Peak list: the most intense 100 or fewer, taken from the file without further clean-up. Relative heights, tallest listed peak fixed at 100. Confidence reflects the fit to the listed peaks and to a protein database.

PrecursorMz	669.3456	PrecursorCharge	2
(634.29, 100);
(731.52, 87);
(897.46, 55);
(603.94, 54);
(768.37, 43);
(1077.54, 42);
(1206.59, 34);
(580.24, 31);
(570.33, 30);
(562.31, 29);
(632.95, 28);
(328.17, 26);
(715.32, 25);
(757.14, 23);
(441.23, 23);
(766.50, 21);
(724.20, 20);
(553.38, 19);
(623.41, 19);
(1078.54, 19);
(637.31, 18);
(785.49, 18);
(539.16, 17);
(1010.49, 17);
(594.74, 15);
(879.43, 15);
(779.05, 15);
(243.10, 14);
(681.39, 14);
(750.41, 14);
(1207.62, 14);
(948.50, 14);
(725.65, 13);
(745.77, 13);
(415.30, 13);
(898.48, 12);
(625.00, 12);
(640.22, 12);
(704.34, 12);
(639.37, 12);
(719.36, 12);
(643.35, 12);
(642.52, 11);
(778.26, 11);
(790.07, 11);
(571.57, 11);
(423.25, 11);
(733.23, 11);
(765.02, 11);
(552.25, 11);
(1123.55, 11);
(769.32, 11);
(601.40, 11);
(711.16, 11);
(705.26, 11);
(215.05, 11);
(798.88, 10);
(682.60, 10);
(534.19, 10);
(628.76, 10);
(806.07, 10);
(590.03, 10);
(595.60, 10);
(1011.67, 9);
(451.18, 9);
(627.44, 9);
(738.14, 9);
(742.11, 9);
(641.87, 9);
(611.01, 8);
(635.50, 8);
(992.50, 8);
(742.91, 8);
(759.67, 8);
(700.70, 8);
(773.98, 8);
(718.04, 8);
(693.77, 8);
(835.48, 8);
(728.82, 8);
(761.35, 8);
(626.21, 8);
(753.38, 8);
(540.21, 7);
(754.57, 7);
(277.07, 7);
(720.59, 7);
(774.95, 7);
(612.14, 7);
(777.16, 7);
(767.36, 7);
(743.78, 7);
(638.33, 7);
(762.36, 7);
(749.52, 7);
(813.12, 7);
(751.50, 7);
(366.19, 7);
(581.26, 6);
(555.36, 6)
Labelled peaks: y5+ = 681.39 | y6+ = 768.37 | y7+ = 897.46 | y8+ = 1010.49 | y9+ = 1123.55 | y9++ = 562.31 | b2+ = 215.05 | b3+ = 328.17 | b4+ = 441.23 | b5+ = 570.33 | b7+ = 785.49 | b8+ = 948.50 | b9+ = 1077.54 | b10+ = 1206.59 | b10++ = 603.94 | y2-H2O+ = 243.10 | y6-H2O+ = 750.41 | y7-H2O+ = 879.43 | y8-H2O+ = 992.50 | b4-H2O+ = 423.25 | b5-H2O+ = 552.25 | b6-H2O+ = 639.37 | y4+ or y9-H2O++ = 553.38 | y6-H2O+ M+1 = 751.50 | y6+ M+1 = 769.32 | y7+ M+1 = 898.48 | y8+ M+1 = 1011.67 | b9+ M+1 = 1078.54 | b10+ M+1 = 1207.62
What it could be:
  DVLLESKYEEL | 0.99
Mods: none; Monoisotopic mass: 1336.6762 Da; Error: +0.3 ppm; Share of listed intensity explained: 39%; Bonds covered: 9 of 10; Protein: Uncharacterized ABC transporter ATP-binding protein C16H5.08c (SPBC16H5.08c, O42943); Organism: Schizosaccharomyces pombe

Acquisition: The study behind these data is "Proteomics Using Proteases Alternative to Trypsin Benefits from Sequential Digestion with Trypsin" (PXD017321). The biological material was derived from Schizosaccharomyces pombe OY26. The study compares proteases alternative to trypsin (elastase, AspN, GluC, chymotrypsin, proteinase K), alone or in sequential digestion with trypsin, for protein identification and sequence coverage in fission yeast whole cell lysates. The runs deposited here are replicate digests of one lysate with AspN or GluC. Recorded for this sample: strain: oy26; material: whole cell lysate; extract: in-gel digest with AspN. The protease used was Asp-N. Mass spectrometer: LTQ Orbitrap Elite. Fragmentation method: CID. Fragment masses are of low resolution, good to about 0.5 m/z.